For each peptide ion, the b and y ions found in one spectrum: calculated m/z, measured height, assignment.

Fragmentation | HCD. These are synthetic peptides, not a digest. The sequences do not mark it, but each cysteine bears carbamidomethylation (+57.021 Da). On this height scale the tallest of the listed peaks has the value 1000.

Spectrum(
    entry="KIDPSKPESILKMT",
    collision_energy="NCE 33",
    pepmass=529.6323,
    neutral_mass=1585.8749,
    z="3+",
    m_z=np.array([120.066, 242.186, 246.646, 251.106, 357.213, 379.201, 448.248, 459.752, 492.285, 541.298, 548.306, 604.848, 615.842, 668.895, 669.393, 673.355, 692.401, 734.416, 918.496, 1208.688]),
    h=np.array([1000, 270, 27, 189, 243, 135, 54, 108, 243, 135, 108, 135, 270, 54, 189, 108, 81, 108, 135, 54]),
    annotation=["y1", "b2", "y4^2", "y2", "b3", "y3", "b8^2", "y8^2", "y4", "b5", "b10^2", "b11^2", "y11^2", "b12^2", "b6", "y12^2", "y6", "b13^2", "y8", "b11"]
)

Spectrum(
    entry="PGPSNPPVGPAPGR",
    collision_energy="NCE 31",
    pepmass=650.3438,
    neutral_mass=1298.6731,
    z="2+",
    m_z=np.array([155.081, 175.119, 252.134, 329.193, 339.166, 375.716, 424.243, 453.209, 481.264, 497.283, 550.262, 554.305, 573.307, 601.817, 653.373, 746.383, 750.426, 803.405, 847.478, 961.521, 971.495, 1048.553, 1145.606, 1202.628]),
    h=np.array([60, 20, 10, 80, 80, 20, 340, 160, 30, 60, 40, 150, 190, 80, 30, 30, 310, 20, 1000, 120, 30, 60, 20, 40]),
    annotation=["b2", "y1", "b3", "y3", "b4", "y8^2", "y9^2", "b5", "y10^2", "y5", "b6", "y6", "y12^2", "y13^2", "y7", "b8", "y8", "b9", "y9", "y10", "b11", "y11", "y12", "y13"]
)

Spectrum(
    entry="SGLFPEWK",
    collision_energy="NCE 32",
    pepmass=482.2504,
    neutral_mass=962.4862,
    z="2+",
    m_z=np.array([145.061, 147.113, 258.145, 280.147, 333.192, 353.682, 405.213, 462.235, 559.287, 706.356, 819.440, 876.461]),
    h=np.array([110, 100, 390, 60, 640, 60, 10, 70, 1000, 490, 40, 50]),
    annotation=["b2", "y1", "b3", "y4^2", "y2", "y5^2", "b4", "y3", "y4", "y5", "y6", "y7"]
)

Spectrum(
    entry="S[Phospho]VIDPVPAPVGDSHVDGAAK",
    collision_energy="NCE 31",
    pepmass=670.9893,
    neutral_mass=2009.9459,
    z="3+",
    m_z=np.array([147.113, 218.150, 267.074, 346.208, 380.158, 392.701, 461.235, 560.304, 576.786, 612.304, 660.831, 697.363, 710.365, 758.891, 784.395, 816.405, 899.422, 956.449, 1055.517, 1152.564, 1223.601, 1320.654]),
    h=np.array([60, 20, 80, 60, 60, 30, 60, 30, 980, 130, 1000, 40, 70, 120, 80, 50, 60, 180, 60, 240, 30, 270]),
    annotation=["y1", "y2", "b2", "y4", "b3", "y8^2", "y5", "y6", "y12^2", "y13^2", "y14^2", "y7", "y15^2", "y16^2", "y8", "y17^2", "y9", "b9", "b10", "y12", "y13", "y14"]
)

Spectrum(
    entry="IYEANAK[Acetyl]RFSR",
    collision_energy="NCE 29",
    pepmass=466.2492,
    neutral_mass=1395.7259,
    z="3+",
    m_z=np.array([175.119, 277.155, 409.219, 460.757, 496.275, 560.797, 642.328]),
    h=np.array([20, 50, 10, 30, 250, 1000, 1000]),
    annotation=["y1", "b2", "y3", "y7^2", "y8^2", "y9^2", "y10^2"]
)

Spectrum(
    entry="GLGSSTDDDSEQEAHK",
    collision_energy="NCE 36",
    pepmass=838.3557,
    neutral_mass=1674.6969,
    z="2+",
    m_z=np.array([147.113, 171.113, 228.134, 284.172, 315.166, 355.209, 484.251, 529.723, 587.236, 612.310, 637.760, 741.353, 753.303, 828.385, 943.412, 1058.438, 1173.465, 1274.513, 1361.545, 1505.599]),
    h=np.array([210, 820, 450, 1000, 130, 690, 370, 40, 130, 400, 60, 300, 60, 730, 580, 690, 710, 530, 350, 140]),
    annotation=["y1", "b2", "b3", "y2", "b4", "y3", "y4", "y9^2", "y10^2", "y5", "y11^2", "y6", "y14^2", "y7", "y8", "y9", "y10", "y11", "y12", "y14"]
)

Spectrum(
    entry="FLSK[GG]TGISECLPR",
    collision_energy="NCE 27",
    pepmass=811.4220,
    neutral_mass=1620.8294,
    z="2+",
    m_z=np.array([175.119, 261.160, 272.172, 348.192, 385.256, 545.286, 590.330, 637.830, 674.329, 681.346, 691.377, 737.888, 748.399, 761.361, 861.483, 874.445, 931.467, 948.515, 1032.514, 1274.652, 1350.672, 1361.684]),
    h=np.array([60, 180, 320, 40, 70, 140, 130, 240, 140, 580, 170, 70, 40, 730, 180, 140, 850, 60, 1000, 90, 90, 260]),
    annotation=["y1", "b2", "y2", "b3", "y3", "y4", "b4", "y10^2", "y5", "y11^2", "b5", "y12^2", "b6", "y6", "b7", "y7", "y8", "b8", "y9", "y10", "b11", "y11"]
)

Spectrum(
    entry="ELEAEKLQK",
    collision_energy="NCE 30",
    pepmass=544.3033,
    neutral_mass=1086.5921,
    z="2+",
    m_z=np.array([147.113, 243.134, 275.171, 358.719, 372.177, 388.255, 423.240, 479.782, 516.350, 645.393, 716.430, 813.435, 845.473]),
    h=np.array([564, 385, 154, 179, 51, 205, 256, 256, 205, 333, 718, 51, 1000]),
    annotation=["y1", "b2", "y2", "y6^2", "b3", "y3", "y7^2", "y8^2", "y4", "y5", "y6", "b7", "y7"]
)

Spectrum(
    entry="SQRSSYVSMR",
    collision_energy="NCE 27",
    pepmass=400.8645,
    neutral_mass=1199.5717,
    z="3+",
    m_z=np.array([175.119, 197.099, 216.098, 246.634, 306.159, 355.167, 372.199, 393.191, 404.701, 448.217, 459.231, 492.260, 493.248, 546.263, 557.277, 655.323, 709.326, 742.355, 808.395, 829.387, 985.488]),
    h=np.array([160, 30, 30, 30, 80, 30, 30, 1000, 50, 30, 40, 470, 270, 230, 80, 80, 500, 20, 20, 20, 20]),
    annotation=["y1", "y3^2", "b2", "y4^2", "y2", "b6^2", "b3", "y3", "b7^2", "b8^2", "b4", "y4", "y8^2", "b5", "y9^2", "y5", "b6", "y6", "b7", "y7", "y8"]
)

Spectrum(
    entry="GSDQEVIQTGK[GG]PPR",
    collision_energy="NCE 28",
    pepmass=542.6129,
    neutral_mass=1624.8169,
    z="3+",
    m_z=np.array([145.061, 175.119, 185.116, 260.088, 272.172, 306.185, 334.696, 369.224, 385.219, 388.146, 449.249, 505.791, 517.189, 555.325, 611.362, 616.257, 619.846, 668.384, 683.875, 729.341, 741.389, 769.432, 857.400, 897.490, 1010.574, 1109.643]),
    h=np.array([150, 50, 80, 60, 50, 40, 60, 1000, 150, 70, 170, 230, 90, 110, 150, 140, 140, 520, 60, 90, 80, 770, 30, 350, 130, 30]),
    annotation=["b2", "y1", "y3^2", "b3", "y2", "y4^2", "y5^2", "y3", "y6^2", "b4", "y7^2", "y8^2", "b5", "y9^2", "y4", "b6", "y10^2", "y5", "y11^2", "b7", "y12^2", "y6", "b8", "y7", "y8", "y9"]
)

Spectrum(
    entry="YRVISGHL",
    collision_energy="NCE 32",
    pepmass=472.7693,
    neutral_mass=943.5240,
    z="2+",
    m_z=np.array([132.102, 269.161, 320.172, 326.182, 391.238, 407.222, 413.214, 419.240, 526.298, 532.324, 619.356, 625.367, 676.378, 813.437]),
    h=np.array([20, 140, 50, 30, 30, 270, 50, 30, 20, 70, 70, 50, 1000, 100]),
    annotation=["y1", "y2", "b2", "y3", "y7^2", "b7^2", "y4", "b3", "y5", "b4", "b5", "y6", "b6", "b7"]
)